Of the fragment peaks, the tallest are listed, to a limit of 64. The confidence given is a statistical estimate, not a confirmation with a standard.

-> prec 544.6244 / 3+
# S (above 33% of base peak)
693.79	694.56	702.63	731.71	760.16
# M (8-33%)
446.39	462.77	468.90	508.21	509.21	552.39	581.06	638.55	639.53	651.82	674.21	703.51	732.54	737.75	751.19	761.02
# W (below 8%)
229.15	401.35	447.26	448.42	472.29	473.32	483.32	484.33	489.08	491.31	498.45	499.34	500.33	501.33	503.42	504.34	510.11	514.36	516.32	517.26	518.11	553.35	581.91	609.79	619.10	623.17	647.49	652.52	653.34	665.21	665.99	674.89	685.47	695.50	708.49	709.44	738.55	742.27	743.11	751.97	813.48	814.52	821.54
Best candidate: IDQDGPK[Carbamidomethyl]LFDSLVK
Match confidence: 85%
Alternative assignments: something unlisted (prob. 15%)
Theoretical neutral mass: 1630.8566 Da
Precursor error: -3.2 ppm
Intensity explained: 43%
Bond coverage: 9 of 13
Organism: Pseudomonas putida
Observed mass: 1630.851 Da
Matched peaks: 760.16 = y13^2; 702.63 = y12^2; 693.79 = b12^2; 638.55 = y11^2; 581.06 = y10^2; 552.39 = y9^2; 462.77 = b8^2; 446.39 = y4; 468.90 = y12^3; 708.49 = y6; 821.54 = y7; 472.29 = b4

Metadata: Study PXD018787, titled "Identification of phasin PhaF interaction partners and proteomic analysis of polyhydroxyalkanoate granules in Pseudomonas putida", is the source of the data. Biological source: Pseudomonas putida KT2440. Sample conditions: strain: KT2440; material: soluble cell lysate, Ni-Sepharose eluate; treatment: His6-PhaF bait pull-down; medium: M63 nitrogen-limited minimal medium with 15 mM sodium octanoate; time: 24 hours; extract: Ni-Sepharose affinity elution. The proteins underwent trypsin digestion. Run on LTQ Orbitrap Velos, fragmented with CID. Fragment masses are of low resolution, good to about 0.5 m/z.